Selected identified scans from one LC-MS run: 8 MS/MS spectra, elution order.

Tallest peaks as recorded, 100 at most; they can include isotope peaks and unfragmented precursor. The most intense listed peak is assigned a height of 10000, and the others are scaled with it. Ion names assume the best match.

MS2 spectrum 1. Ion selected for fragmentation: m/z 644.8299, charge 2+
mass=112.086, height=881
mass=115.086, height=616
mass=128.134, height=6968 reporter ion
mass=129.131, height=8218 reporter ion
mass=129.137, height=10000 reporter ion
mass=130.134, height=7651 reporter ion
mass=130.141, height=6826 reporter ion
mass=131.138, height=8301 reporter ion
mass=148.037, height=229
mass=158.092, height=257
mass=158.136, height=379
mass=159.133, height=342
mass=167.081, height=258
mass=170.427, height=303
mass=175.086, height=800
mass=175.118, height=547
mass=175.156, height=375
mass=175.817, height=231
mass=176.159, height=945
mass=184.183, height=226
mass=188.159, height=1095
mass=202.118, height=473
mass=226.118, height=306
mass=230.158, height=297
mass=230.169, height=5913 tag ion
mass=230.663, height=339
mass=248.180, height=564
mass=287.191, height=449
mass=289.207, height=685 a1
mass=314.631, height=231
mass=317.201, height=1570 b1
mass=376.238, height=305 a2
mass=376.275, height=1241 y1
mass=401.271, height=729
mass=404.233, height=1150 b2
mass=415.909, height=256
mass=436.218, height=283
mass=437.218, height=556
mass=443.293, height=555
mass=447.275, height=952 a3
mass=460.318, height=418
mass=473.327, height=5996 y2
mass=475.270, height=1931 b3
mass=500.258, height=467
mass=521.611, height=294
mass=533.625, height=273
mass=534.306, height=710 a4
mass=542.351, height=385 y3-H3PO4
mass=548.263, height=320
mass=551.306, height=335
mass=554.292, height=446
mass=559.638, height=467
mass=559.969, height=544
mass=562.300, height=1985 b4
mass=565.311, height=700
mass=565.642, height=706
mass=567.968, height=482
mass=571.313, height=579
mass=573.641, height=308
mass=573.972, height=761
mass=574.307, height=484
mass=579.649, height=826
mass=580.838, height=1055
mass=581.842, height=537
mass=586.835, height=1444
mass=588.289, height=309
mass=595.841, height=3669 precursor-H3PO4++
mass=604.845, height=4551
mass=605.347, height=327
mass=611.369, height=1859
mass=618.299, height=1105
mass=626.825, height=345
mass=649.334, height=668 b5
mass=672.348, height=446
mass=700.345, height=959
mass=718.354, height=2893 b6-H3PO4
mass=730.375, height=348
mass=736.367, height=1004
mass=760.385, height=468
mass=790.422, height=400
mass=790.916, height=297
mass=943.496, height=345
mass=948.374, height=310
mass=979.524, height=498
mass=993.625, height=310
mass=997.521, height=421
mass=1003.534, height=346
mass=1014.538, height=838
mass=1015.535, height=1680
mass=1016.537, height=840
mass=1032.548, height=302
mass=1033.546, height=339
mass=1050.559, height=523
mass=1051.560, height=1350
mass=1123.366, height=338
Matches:
#1 [+229.1629]-SSASSS[+79.9663]PK[+229.1629]	98%

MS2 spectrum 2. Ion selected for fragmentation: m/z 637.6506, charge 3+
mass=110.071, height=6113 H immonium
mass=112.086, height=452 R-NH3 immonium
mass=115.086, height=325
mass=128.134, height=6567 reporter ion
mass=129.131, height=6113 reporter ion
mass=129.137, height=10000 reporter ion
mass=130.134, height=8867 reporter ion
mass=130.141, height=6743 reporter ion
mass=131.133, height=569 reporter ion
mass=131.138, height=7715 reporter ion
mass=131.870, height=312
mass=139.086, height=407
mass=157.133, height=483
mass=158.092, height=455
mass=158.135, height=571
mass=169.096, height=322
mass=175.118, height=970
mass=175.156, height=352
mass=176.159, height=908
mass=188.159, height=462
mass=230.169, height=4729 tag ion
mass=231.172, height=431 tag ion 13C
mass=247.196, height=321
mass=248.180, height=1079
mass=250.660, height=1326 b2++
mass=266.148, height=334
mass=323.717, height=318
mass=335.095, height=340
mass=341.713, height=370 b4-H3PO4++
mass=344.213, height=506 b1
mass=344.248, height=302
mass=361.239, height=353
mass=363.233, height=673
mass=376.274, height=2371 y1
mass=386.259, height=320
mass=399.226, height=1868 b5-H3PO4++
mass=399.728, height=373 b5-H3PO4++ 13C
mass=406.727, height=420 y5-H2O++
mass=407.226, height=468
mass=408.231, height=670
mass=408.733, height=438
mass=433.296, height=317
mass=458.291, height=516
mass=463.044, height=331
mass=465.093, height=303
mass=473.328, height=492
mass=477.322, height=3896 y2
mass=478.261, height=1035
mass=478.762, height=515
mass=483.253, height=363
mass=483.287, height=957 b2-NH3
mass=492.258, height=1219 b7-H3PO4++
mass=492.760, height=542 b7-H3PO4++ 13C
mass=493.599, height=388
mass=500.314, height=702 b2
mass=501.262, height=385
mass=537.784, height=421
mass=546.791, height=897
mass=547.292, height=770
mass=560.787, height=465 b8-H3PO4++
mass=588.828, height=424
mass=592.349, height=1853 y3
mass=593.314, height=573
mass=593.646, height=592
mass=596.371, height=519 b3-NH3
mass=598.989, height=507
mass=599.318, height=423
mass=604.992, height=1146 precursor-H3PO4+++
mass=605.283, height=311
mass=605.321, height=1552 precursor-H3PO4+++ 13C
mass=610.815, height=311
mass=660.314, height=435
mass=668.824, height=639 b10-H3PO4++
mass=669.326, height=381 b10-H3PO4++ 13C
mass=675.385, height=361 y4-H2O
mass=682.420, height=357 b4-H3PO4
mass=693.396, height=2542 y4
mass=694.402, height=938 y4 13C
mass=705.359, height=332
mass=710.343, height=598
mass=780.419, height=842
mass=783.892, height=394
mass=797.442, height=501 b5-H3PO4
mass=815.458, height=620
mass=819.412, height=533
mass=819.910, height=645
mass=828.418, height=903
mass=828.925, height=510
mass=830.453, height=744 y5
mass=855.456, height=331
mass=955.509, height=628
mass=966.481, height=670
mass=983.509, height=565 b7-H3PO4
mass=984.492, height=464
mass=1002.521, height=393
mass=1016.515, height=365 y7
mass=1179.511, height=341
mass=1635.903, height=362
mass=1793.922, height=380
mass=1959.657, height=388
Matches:
#1 [+229.1629]-NRLS[+79.9663]DGEHTDTK[+229.1629]	99%

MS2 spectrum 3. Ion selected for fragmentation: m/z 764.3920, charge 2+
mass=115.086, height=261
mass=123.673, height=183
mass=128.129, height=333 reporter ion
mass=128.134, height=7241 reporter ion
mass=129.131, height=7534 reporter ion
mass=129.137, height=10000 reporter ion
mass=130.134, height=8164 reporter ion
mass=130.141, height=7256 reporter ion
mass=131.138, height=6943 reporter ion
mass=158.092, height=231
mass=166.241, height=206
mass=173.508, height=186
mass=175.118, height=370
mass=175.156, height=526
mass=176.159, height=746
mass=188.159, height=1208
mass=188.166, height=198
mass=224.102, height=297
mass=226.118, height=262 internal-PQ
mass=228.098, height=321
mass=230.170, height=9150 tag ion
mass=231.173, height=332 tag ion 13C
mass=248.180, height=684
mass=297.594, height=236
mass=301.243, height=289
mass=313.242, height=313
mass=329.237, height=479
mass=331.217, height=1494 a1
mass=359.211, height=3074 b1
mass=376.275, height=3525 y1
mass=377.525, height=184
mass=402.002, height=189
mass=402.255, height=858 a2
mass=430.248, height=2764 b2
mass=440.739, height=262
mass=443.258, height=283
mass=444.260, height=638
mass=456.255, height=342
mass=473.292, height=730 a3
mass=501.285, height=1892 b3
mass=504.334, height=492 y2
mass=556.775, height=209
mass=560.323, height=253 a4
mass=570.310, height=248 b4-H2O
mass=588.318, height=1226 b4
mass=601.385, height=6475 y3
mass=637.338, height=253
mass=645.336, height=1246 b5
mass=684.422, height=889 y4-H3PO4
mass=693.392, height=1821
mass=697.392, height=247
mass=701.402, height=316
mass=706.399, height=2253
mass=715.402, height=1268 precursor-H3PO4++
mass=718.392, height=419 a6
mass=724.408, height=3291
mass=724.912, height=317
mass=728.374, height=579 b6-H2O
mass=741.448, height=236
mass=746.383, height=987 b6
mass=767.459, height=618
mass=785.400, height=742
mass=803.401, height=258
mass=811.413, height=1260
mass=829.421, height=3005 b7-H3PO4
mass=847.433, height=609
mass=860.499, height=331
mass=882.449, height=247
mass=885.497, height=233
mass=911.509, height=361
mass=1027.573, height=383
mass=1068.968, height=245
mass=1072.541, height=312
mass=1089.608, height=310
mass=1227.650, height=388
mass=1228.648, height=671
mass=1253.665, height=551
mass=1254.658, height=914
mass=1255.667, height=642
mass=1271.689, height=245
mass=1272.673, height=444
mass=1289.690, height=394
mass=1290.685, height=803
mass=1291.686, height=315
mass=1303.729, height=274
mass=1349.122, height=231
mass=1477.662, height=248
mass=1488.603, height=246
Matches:
#1 [+229.1629]-EAASGTT[+79.9663]PQK[+229.1629]	99%

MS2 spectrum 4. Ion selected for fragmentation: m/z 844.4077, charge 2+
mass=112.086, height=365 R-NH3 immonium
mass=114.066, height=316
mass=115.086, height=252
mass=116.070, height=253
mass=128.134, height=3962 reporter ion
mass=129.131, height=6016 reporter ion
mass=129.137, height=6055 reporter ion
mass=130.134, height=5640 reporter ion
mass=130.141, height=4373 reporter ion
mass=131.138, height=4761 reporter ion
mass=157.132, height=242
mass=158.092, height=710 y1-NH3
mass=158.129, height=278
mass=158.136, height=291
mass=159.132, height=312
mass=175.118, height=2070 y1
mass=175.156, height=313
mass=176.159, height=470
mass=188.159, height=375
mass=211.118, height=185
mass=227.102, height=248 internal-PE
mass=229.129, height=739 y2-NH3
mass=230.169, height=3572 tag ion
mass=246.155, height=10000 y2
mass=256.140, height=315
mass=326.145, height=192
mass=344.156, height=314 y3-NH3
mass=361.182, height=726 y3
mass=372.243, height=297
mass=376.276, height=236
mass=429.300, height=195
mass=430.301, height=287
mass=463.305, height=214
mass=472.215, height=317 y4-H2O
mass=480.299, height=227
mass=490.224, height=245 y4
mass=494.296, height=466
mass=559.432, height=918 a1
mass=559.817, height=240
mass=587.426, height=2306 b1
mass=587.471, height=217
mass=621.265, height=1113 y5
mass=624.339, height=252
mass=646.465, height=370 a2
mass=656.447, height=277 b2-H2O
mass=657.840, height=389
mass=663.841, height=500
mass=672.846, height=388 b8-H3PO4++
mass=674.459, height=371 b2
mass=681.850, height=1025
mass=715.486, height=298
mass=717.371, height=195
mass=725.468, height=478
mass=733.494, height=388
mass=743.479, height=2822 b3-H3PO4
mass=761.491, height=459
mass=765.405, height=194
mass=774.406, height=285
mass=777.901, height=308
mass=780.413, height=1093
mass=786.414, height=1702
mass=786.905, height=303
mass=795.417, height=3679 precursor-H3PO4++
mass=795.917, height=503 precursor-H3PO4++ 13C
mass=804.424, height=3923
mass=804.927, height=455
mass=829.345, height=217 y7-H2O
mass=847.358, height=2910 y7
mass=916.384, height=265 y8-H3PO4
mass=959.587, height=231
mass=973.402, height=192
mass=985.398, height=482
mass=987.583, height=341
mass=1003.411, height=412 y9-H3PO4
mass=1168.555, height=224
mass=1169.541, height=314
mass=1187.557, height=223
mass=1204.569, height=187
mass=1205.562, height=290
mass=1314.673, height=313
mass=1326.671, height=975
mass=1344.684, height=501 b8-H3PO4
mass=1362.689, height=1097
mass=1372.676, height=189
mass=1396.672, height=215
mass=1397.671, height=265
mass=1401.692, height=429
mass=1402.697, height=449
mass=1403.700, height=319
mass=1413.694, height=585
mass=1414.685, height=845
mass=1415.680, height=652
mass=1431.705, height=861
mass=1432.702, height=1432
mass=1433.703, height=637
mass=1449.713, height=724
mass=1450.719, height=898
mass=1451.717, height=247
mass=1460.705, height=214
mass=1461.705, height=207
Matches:
#1 [+229.1629]-K[+229.1629]SS[+79.9663]PEMEDAR	99%

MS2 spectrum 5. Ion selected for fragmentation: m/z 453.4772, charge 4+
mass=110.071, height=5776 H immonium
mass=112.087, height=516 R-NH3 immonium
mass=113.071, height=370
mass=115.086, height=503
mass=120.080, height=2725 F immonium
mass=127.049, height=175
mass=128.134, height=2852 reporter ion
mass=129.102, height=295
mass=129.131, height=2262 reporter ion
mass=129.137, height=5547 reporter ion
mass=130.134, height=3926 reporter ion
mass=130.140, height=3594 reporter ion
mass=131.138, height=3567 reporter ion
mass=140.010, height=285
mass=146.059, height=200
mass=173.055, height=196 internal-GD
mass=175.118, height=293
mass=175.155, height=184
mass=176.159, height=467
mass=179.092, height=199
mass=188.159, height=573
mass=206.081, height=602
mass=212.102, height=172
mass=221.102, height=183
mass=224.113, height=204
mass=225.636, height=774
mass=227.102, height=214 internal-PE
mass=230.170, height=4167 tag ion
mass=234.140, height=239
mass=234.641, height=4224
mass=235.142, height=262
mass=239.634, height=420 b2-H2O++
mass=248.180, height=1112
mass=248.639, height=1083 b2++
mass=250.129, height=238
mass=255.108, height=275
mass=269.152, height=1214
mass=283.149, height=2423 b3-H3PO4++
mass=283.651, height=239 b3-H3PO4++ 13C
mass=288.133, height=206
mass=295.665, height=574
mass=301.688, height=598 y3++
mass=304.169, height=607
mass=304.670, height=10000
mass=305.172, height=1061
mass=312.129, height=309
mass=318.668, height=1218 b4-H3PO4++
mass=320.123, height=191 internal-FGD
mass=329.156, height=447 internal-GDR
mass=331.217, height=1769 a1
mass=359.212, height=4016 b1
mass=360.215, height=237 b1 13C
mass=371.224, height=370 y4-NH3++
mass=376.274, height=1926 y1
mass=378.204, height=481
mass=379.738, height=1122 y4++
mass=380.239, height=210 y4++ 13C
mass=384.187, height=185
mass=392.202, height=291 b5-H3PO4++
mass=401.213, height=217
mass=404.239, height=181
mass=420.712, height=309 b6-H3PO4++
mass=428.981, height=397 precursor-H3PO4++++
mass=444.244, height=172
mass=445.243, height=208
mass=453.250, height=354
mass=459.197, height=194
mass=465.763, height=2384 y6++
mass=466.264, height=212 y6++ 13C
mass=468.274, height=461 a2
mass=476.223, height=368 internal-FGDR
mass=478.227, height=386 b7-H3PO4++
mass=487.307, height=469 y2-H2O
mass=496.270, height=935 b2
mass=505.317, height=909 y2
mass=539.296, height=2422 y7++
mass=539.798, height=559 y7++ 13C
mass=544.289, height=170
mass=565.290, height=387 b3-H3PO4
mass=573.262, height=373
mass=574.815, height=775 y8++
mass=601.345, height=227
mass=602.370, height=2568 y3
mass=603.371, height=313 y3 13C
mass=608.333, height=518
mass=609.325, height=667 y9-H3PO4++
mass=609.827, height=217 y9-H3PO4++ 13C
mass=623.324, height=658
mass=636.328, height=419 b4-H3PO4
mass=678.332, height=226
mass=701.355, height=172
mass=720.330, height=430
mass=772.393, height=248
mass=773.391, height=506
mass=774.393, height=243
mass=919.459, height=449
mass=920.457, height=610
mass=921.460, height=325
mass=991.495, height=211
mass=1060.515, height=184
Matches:
#1 [+229.1629]-EHS[+79.9663]AFGDRPEK[+229.1629]	99%

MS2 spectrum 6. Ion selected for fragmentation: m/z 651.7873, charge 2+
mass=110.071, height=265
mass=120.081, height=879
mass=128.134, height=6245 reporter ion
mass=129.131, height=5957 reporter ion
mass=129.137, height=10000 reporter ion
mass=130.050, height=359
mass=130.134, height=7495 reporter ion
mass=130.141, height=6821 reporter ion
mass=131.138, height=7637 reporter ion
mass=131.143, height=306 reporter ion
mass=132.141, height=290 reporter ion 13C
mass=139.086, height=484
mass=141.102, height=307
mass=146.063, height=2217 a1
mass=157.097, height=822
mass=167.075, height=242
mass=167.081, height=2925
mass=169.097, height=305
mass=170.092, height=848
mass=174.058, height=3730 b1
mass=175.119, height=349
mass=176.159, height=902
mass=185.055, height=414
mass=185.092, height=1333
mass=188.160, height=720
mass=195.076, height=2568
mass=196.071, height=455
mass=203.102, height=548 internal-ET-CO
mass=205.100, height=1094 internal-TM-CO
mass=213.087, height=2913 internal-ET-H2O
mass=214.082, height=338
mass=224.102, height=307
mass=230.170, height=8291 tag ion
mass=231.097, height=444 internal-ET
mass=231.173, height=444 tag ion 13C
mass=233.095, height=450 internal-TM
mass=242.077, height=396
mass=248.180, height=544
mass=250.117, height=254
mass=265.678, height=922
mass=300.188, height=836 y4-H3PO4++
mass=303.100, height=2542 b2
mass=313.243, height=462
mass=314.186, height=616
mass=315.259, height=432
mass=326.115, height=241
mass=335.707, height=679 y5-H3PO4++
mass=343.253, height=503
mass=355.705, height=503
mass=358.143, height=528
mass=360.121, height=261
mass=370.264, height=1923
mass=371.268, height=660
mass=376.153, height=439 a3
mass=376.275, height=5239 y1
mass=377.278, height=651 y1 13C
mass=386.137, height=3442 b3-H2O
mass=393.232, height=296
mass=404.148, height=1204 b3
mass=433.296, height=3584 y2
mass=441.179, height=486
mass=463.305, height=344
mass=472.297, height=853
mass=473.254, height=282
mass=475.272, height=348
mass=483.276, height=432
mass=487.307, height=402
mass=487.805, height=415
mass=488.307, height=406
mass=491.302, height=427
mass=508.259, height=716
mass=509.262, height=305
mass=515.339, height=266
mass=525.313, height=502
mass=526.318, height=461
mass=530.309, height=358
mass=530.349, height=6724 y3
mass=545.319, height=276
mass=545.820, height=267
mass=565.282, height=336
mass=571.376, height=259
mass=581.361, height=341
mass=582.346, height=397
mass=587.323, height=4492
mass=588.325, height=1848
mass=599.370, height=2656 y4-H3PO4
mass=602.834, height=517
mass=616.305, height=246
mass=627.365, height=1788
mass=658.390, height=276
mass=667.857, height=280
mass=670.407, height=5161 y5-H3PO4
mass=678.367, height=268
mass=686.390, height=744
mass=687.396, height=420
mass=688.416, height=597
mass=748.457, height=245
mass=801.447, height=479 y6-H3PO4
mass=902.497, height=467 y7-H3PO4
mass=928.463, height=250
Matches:
#1 [+42.0106]-METMAS[+79.9663]PGK[+229.1629]	99%

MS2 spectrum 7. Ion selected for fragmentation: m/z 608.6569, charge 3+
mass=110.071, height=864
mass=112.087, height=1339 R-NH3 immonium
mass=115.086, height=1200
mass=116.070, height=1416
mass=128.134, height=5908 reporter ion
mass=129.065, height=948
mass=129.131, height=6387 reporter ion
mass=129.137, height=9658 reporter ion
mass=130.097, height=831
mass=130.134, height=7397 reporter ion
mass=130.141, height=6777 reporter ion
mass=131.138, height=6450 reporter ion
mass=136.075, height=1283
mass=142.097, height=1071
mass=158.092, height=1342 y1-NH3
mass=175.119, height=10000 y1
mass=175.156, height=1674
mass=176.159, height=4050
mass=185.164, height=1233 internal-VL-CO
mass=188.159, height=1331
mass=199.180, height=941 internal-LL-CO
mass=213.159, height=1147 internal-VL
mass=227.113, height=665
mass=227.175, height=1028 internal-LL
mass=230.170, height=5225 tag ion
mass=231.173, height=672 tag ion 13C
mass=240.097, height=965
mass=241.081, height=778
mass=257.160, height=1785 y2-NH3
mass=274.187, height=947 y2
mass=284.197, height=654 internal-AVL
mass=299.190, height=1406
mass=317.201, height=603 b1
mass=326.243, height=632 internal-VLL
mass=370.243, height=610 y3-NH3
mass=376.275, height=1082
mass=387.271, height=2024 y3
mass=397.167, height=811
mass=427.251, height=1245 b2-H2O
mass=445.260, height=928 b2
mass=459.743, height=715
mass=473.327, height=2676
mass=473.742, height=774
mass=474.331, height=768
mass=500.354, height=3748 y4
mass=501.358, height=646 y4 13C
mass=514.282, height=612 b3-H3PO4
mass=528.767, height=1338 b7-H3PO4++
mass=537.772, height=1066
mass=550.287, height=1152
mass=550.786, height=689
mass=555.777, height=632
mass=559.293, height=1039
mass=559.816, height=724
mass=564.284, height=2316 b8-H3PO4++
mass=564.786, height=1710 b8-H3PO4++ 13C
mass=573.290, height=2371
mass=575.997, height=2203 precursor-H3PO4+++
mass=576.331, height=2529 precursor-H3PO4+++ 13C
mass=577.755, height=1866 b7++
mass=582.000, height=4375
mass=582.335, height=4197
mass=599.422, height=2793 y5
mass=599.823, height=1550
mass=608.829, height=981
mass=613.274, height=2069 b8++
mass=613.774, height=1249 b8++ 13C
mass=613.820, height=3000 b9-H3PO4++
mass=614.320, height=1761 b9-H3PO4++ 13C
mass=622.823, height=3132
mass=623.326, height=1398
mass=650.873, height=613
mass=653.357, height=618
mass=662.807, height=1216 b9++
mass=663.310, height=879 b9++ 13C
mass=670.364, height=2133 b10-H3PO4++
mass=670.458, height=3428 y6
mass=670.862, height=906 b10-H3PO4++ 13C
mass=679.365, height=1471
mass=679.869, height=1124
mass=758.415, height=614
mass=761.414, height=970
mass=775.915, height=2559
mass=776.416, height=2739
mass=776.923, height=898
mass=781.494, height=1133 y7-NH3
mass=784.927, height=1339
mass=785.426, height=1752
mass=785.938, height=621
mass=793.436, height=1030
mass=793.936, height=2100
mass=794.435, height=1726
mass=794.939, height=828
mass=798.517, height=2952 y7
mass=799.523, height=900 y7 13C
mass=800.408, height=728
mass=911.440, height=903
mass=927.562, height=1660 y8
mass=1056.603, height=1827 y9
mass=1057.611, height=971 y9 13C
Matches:
#1 [+229.1629]-SQS[+79.9663]REEQAVLLVR	85%
#2 [+229.1629]-S[+79.9663]QSREEQAVLLVR	15%
The site of the modification is ambiguous.

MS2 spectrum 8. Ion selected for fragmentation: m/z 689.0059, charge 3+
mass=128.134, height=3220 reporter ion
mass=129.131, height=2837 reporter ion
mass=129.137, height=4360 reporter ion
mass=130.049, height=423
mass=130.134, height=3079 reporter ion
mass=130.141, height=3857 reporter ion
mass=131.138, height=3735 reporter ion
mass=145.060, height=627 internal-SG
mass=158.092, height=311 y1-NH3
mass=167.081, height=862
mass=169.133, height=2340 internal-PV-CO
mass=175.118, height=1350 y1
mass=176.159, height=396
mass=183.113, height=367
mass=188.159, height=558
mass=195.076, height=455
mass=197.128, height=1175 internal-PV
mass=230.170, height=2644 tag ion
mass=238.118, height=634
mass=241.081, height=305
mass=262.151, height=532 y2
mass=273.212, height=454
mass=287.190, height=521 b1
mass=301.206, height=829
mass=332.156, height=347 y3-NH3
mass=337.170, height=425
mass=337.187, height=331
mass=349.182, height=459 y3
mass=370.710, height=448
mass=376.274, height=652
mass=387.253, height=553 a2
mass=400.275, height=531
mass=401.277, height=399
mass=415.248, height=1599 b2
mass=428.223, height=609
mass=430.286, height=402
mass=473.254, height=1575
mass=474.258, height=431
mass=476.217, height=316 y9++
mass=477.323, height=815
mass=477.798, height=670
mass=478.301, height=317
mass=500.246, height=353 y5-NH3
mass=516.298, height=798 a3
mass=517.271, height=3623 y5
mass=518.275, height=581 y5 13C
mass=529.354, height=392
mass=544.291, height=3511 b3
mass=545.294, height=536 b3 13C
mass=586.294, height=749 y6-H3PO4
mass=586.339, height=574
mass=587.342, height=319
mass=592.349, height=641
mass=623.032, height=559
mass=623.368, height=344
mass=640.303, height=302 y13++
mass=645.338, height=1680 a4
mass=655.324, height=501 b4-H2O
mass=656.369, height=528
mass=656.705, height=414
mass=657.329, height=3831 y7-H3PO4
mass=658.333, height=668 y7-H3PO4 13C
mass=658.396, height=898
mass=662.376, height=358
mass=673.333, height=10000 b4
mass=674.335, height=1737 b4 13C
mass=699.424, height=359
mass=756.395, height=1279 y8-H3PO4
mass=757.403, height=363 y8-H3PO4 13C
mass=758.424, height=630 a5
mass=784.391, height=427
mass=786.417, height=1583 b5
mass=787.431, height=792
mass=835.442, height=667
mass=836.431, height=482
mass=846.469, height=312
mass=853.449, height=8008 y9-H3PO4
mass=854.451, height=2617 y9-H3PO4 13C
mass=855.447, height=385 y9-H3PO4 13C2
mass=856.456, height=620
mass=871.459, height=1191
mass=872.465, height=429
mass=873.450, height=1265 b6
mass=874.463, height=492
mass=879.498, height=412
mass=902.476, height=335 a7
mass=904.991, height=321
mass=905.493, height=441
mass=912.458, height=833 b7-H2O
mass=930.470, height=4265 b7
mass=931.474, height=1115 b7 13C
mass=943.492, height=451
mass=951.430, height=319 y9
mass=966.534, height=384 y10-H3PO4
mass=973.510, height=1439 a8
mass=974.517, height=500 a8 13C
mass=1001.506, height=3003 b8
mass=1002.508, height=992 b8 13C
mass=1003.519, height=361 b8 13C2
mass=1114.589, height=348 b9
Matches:
#1 [+229.1629]-GQEEISGALPVAS[+79.9663]PASSR	90%

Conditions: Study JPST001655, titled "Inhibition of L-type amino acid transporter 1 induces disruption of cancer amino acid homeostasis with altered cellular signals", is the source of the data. Sample: Homo sapiens. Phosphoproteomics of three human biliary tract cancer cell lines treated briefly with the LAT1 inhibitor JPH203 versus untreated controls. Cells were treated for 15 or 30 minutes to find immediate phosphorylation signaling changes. Sample conditions: material: biliary tract cancer cells; strain: KKU-055; time: 30 min; extract: Fe(III)-IMAC phosphopeptide enrichment. The protease here was trypsin. Spectra from Q Exactive.